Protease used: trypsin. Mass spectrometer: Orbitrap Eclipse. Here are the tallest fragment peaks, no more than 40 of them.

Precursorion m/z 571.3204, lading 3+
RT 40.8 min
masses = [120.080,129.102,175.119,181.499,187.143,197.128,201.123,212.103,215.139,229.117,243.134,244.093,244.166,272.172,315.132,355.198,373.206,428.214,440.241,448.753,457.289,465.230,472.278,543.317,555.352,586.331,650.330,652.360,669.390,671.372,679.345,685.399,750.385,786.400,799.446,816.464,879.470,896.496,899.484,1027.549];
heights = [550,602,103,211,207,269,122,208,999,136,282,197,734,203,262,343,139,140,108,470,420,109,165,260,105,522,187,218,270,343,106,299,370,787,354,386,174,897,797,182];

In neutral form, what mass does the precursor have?
Take the m/z, subtract 1.00728, multiply what remains by 3, and you get 1710.939 Da.

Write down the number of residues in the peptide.
Residue count: 15.

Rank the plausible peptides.
KIIAENFPNVEGKPR 99%

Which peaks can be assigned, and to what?
mz,ion
120.080,imm. F
175.119,y1
201.123,int(VE-CO)
212.103,int(PN)
229.117,int(VE)
244.093,int(EN)
272.172,y2
315.132,int(AEN)
428.214,int(IAEN)
440.241,y8-NH3^2+
448.753,y8^2+
457.289,y4
555.352,b5
586.331,y5
652.360,b6-NH3
669.390,b6
679.345,y12^2+
685.399,y6
799.446,y7
816.464,b7
879.470,y8-NH3
896.496,y8
1027.549,b9
Probable co-eluting peptide: EIIDQAVEPK [z=2] - b2 243.134, y2 244.166, y3 373.206, y4 472.278, y5 543.317, y6 671.372, y7 786.400, y8 899.484